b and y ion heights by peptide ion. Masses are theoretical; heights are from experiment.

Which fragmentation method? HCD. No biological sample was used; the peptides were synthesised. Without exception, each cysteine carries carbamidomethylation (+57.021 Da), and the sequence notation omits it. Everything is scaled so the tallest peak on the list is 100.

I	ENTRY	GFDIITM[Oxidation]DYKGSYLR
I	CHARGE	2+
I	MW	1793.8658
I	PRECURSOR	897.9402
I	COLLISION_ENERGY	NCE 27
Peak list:
175.119 <21.4> "y(1)"
205.097 <7.1> "b(2)"
288.203 <7.1> "y(2)"
320.124 <100.0> "b(3)"
433.208 <92.9> "b(4)"
451.266 <7.1> "y(3)"
538.298 <7.1> "y(4)"
546.292 <28.6> "b(5)"
595.320 <57.1> "y(5)"
625.298 <50.0> "y(10)(2+)"
647.340 <14.3> "b(6)"
681.840 <50.0> "y(11)(2+)"
723.415 <21.4> "y(6)"
738.382 <57.1> "y(12)(2+)"
795.895 <42.8> "y(13)(2+)"
886.478 <42.8> "y(7)"
909.402 <7.1> "b(8)"
1001.505 <35.7> "y(8)"
1148.541 <28.6> "y(9)"
1249.588 <92.9> "y(10)"
1362.672 <35.7> "y(11)"
//

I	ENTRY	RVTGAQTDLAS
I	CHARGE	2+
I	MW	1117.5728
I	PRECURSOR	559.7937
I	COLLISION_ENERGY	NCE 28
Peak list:
106.050 <8.0> "y(1)"
177.087 <33.0> "y(2)"
256.177 <5.0> "b(2)"
290.171 <3.0> "y(3)"
307.174 <19.0> "b(6)(2+)"
357.224 <4.0> "b(3)"
357.698 <10.0> "b(7)(2+)"
414.246 <2.0> "b(4)"
415.212 <92.0> "b(8)(2+)"
471.754 <37.0> "b(9)(2+)"
485.283 <13.0> "b(5)"
506.246 <1.0> "y(5)"
507.272 <15.0> "b(10)(2+)"
613.342 <23.0> "b(6)"
714.389 <6.0> "b(7)"
829.416 <100.0> "b(8)"
942.500 <42.0> "b(9)"
1013.537 <4.0> "b(10)"
//

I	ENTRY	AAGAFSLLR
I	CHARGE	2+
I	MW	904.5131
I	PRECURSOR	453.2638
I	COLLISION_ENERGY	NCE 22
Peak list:
143.081 <40.0> "b(2)"
175.119 <3.0> "y(1)"
200.103 <22.0> "b(3)"
271.140 <21.0> "b(4)"
288.203 <4.0> "y(2)"
318.197 <8.0> "y(5)(2+)"
353.716 <2.0> "y(6)(2+)"
382.227 <5.0> "y(7)(2+)"
401.287 <6.0> "y(3)"
417.745 <12.0> "y(8)(2+)"
488.319 <33.0> "y(4)"
505.241 <1.0> "b(6)"
635.388 <67.0> "y(5)"
706.425 <12.0> "y(6)"
763.446 <100.0> "y(7)"
834.483 <6.0> "y(8)"
//

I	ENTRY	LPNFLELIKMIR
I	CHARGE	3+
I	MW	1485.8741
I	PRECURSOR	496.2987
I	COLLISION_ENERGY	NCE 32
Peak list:
175.119 <18.3> "y(1)"
211.144 <11.7> "b(2)"
274.173 <10.0> "y(4)(2+)"
288.203 <10.0> "y(2)"
325.187 <1.7> "b(3)"
330.715 <6.7> "y(5)(2+)"
387.257 <15.0> "y(6)(2+)"
419.243 <45.0> "y(3)"
451.778 <18.3> "y(7)(2+)"
472.255 <11.7> "b(4)"
508.320 <36.7> "y(8)(2+)"
547.338 <70.0> "y(4)"
581.854 <70.0> "y(9)(2+)"
638.876 <100.0> "y(10)(2+)"
660.423 <38.3> "y(5)"
687.402 <68.3> "y(11)(2+)"
714.382 <21.7> "b(6)"
773.507 <35.0> "y(6)"
827.466 <5.0> "b(7)"
902.549 <55.0> "y(7)"
1015.633 <31.7> "y(8)"
1162.702 <11.7> "y(9)"
1276.745 <3.3> "y(10)"
//

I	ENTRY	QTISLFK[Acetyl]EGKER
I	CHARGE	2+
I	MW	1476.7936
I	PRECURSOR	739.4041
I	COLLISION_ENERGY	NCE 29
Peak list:
175.119 <20.0> "y(1)"
230.114 <44.0> "b(2)"
304.162 <10.0> "y(2)"
343.198 <10.0> "b(3)"
430.230 <4.0> "b(4)"
468.251 <14.0> "y(7)(2+)"
489.278 <42.0> "y(4)"
524.793 <11.0> "y(8)(2+)"
568.309 <34.0> "y(9)(2+)"
618.321 <40.0> "y(5)"
624.851 <36.0> "y(10)(2+)"
675.375 <20.0> "y(11)(2+)"
690.382 <14.0> "b(6)"
788.426 <50.0> "y(6)"
935.495 <100.0> "y(7)"
1048.579 <42.0> "y(8)"
1135.611 <100.0> "y(9)"
1248.695 <48.0> "y(10)"
1349.742 <3.0> "y(11)"
//